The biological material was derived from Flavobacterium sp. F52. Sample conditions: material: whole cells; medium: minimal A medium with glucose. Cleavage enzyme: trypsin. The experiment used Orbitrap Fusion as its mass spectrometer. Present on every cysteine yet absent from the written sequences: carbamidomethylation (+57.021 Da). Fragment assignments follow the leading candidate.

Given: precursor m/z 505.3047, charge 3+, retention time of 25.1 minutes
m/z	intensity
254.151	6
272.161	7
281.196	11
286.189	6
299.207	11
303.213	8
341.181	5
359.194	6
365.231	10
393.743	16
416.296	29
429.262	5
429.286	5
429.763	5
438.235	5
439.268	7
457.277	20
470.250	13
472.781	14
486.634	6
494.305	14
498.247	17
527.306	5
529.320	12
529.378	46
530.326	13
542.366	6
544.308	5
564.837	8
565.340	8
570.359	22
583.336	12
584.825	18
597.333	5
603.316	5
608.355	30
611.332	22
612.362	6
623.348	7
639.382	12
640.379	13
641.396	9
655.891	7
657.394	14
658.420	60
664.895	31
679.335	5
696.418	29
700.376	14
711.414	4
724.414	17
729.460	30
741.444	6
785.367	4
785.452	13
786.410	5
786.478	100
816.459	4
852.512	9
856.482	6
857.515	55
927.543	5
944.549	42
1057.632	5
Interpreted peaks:
internal LSA: 272.16
b3-H2O: 281.20
y2-NH3: 286.19
b3: 299.21
y2: 303.21
y6^2: 365.23
y7^2: 393.74
y3: 416.30
y8^2: 429.26
y8^2 isotope: 429.76
b5-H2O: 439.27
b5: 457.28
y9^2: 472.78
y10^2: 529.32
y4: 529.38
a6: 542.37
y11^2: 564.84
y11^2 isotope: 565.34
b6: 570.36
y12^2: 608.36
b7-H2O: 639.38
y5-NH3: 641.40
y13-H2O^2: 655.89
b7: 657.39
y5: 658.42
y13^2: 664.90
y6: 729.46
b9: 785.45
y7: 786.48
b10: 856.48
y8: 857.52
y9: 944.55
y10: 1057.63
Proposed sequence: GKLSALSAGAEIIRK
Estimated confidence: high
Lower-ranked matches: none
Precursor mass error: -4.3 ppm
Bonds covered: 12 of 14
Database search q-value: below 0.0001
Precursor neutral mass: 1512.892 Da